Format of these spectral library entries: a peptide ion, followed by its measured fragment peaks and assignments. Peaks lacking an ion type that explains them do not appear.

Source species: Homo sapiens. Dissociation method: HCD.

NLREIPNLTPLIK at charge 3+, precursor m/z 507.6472
129.103=13% y1-H2O+, 130.087=7% y1-NH3+, 147.114=11% y1+, 200.141=10% a2+, 211.145=9% int(IP), 212.105=20% int(PN), 235.672=9% y4++, 260.199=11% y2+,
324.230=7% int(PLI), 362.213=14% b6++, 419.236=12% b7++, 439.775=11% y8-NH3++, 448.290=60% y8++, 470.337=67% y4+, 475.779=6% b8++, 476.282=7% b8++ isotope,
501.642=8% parent-H2O+++, 513.281=34% b4+, 517.792=7% b9-NH3++, 571.387=38% y5+, 598.373=22% a5+, 609.342=7% b5-NH3+, 626.367=100% b5+, 684.468=20% y6+,
798.514=24% y7+, 837.465=30% b7+, 878.543=8% y8-NH3+, 895.573=19% y8+
Posterior probability: 99%

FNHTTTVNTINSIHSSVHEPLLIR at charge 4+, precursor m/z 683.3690
110.072=15% immonium H, 306.218=15% y5++, 399.179=11% b3+, 439.270=8% y7++, 499.742=18% b9-H2O++, 500.237=17% b9-NH3++, 508.747=16% b9++, 534.635=7% y14+++,
534.969=8% y14+++ isotope, 556.285=8% b10-H2O++, 611.428=60% y5+, 618.090=15% y22++++, 618.340=26% y22++++ isotope, 644.024=8% y17+++, 644.365=35% y11++, 664.336=7% b18+++,
664.669=10% b18+++ isotope, 678.867=35% parent-H2O++++, 679.115=71% parent-NH3++++, 679.365=93% parent-NH3++++ isotope, 700.906=7% y12++, 702.328=8% b6+, 707.349=29% b19+++, 740.474=10% y6+,
744.423=20% y13++, 778.098=8% y21+++, 792.938=8% y14-NH3++, 801.448=100% y14++, 823.787=10% y22+++, 857.990=19% y15++, 908.515=10% y16++, 915.441=8% b8+,
965.535=14% y17++, 998.483=10% b9-H2O+, 1016.485=12% b9+
Posterior probability: 99%

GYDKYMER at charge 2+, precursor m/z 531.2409
136.076=21% immonium Y, 175.120=77% y1+, 193.097=66% a2+, 244.129=19% int(DK), 435.204=54% y3+, 598.265=100% y4+, 726.359=24% y5+, 841.386=53% y6+
Posterior probability: 99%

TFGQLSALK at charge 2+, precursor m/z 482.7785
120.081=20% immonium F, 129.103=3% y1-H2O+, 130.087=2% y1-NH3+, 147.113=4% y1+, 186.088=2% int(GQ), 221.129=100% a2+, 249.124=18% b2+, 260.197=3% y2+,
288.135=3% b3-H2O+, 306.145=2% b3+, 331.235=3% y3+, 418.267=7% y4+, 531.352=9% y5+, 642.386=2% y6-NH3+, 659.411=4% y6+, 716.432=82% y7+,
863.500=4% y8+
Posterior probability: 99%

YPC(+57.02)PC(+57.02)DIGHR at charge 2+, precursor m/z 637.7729
110.071=24% immonium H, 133.043=19% immonium C(cam), 136.076=28% immonium Y, 175.119=44% y1+, 195.087=16% int(GH), 230.095=38% int(PC(+57.02)-CO), 233.128=19% a2+, 258.090=30% int(PC(+57.02)),
261.123=13% b2+, 369.199=10% y3+, 421.153=13% b3+, 427.699=16% y7++, 482.283=34% y4+, 507.715=9% y8++, 597.308=9% y5+, 757.340=14% y6+,
837.368=7% y7-NH3+, 854.394=100% y7+, 1014.424=27% y8+, 1111.475=7% y9+
Posterior probability: 99%